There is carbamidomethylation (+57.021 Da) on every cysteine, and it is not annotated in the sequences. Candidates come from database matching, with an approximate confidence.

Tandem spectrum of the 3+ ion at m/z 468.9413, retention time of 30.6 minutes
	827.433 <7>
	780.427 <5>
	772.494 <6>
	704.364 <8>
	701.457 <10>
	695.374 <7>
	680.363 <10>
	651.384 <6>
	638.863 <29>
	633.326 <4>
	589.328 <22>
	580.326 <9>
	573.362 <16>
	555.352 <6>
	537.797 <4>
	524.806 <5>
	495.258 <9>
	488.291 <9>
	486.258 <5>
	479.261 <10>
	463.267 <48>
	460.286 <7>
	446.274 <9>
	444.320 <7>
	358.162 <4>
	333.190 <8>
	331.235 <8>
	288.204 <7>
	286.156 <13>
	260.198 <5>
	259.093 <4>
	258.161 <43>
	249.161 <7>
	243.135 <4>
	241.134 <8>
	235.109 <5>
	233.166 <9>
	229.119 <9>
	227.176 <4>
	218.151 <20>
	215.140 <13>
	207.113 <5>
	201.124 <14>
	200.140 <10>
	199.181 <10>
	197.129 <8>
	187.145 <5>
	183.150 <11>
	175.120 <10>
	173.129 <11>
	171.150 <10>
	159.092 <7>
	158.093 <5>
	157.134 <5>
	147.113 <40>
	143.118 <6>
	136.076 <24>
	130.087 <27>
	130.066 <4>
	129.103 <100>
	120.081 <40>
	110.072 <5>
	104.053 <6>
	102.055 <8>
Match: KVEEFAKEILAK (prob. 99%)
Modified residues: none; Precursor mass error: -0.2 ppm; Backbone bonds with an ion: 11 of 11; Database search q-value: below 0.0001
What each peak is: 102.055 immonium E; 120.081 immonium F; 129.103 y1-18; 130.087 y1-17; 147.113 y1; 199.181 int IL-28; 200.140 y2-18; 201.124 y2-17; 215.140 int EI-28; 218.151 y2; 227.176 int IL; 229.119 int VE; 243.135 int EI; 259.093 int EE; 331.235 y3; 358.162 int VEE; 444.320 y4; 460.286 y8^2; 463.267 p-17^3; 486.258 b4; 524.806 y9^2; 537.797 b9^2; 555.352 y5-18; 573.362 y5; 580.326 y10-18^2; 589.328 y10^2; 633.326 b5; 638.863 y11^2; 701.457 y6; 704.364 b6; 772.494 y7

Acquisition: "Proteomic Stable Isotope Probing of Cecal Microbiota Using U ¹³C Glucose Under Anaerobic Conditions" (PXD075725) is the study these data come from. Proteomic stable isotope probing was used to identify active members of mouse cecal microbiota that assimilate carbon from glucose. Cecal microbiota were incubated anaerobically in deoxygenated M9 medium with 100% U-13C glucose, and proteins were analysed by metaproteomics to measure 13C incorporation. Experimental condition: organism: mouse cecal microbiota; treatment: 100% U-13C glucose labelling; medium: deoxygenated M9 medium with 0.3 g/L sodium thioglycolate; setting: anaerobic incubation. Digestion protease: trypsin. Setup: Orbitrap Fusion Lumos, HCD.